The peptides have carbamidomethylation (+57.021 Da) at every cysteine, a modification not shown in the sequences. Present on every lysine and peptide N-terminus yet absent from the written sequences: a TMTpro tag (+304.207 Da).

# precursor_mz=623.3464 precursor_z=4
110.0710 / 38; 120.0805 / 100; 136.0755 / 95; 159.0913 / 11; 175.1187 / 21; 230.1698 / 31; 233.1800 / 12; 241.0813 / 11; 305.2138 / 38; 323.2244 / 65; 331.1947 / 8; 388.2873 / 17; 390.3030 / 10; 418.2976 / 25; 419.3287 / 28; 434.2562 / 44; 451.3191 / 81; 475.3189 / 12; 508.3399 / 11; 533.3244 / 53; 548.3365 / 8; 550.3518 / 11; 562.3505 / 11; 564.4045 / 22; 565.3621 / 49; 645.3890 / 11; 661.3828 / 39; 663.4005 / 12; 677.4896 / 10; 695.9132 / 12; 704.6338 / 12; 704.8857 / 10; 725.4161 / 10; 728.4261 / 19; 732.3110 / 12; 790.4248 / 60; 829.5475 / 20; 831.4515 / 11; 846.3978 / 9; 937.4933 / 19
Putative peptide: unidentified
Observed mass: 2489.356 Da

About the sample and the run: The material is from Homo sapiens. The protease used was trypsin. The fragmentation method was HCD, and the measurements were made on Orbitrap Exploris 480.